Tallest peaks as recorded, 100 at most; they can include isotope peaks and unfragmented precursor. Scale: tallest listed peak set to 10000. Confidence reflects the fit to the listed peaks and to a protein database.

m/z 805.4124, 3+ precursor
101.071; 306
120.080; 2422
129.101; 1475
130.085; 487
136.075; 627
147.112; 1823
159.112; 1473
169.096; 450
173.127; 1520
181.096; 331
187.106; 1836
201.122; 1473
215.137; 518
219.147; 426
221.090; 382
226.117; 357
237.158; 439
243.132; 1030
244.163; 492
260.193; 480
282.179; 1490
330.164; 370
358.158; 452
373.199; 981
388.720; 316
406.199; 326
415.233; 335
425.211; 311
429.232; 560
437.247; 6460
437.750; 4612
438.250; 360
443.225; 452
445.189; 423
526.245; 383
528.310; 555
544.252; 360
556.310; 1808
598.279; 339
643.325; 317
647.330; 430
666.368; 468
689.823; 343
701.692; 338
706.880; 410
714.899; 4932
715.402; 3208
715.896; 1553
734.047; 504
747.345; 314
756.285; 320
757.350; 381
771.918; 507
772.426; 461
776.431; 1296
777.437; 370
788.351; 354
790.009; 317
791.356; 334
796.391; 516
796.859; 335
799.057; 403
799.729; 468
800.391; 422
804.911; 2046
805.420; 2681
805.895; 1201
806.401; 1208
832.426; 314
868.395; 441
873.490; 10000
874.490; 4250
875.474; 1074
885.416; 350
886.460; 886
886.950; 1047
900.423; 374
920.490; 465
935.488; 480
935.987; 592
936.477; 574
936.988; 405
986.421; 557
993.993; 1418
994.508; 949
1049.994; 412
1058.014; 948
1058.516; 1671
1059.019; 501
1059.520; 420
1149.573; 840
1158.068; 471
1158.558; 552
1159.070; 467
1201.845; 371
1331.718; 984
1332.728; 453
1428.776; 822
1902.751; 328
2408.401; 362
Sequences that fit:
1) VSLEDVNDNPPTFIPPNYRVK: 0.99
Formula: C109H168N28O34
Precursor mass error: -5.1 ppm
Matched intensity: 68%
Taxon: Homo sapiens
Labelled peaks: 873.49 y7, 437.25 y7 2+, 714.90 y12 2+, 437.75 y7 2+ 13C, 874.49 y7 13C, 715.40 y12 2+ 13C, 120.08 imm. F, 187.11 b2, 147.11 y1, 556.31 internal PPTFI, 1058.52 y18 2+ 13C, 173.13 internal SL-CO, 282.18 b3-H2O, 129.10 y1-H2O, 159.11 a2, 201.12 internal SL, 776.43 y6, 243.13 internal LE, 1331.72 y11, 1058.01 y18 2+, 886.46 y15 2+, 1149.57 y20-NH3 2+, 1428.78 y12, 136.08 imm. Y, 429.23 b4, 986.42 b9, 215.14 internal LE-CO, 771.92 y13 2+, 1059.02 y18 2+ 13C2, 130.09 y1-NH3, 1158.07 y20 2+, 799.73 precursor-NH3 3+, 666.37 y11 2+, 772.43 y13 2+ 13C, 1332.73 y11 13C, 443.23 internal PPTF, 358.16 internal LED, 169.10 b2-H2O, 445.19 internal SLED, 1059.52 y18 2+ 13C3, 526.25 b5-H2O, 777.44 y6 13C, 330.16 internal SLE, 438.25 y7 2+ 13C2, 544.25 b5, 643.33 b6, 388.72 y6 2+

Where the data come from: The sample was sourced from Homo sapiens. The sample: material: colorectal tissue, microdissected cells (FFPE); clinical group: adenoma. The protein sample was treated with trypsin for digestion. Fragmentation | HCD.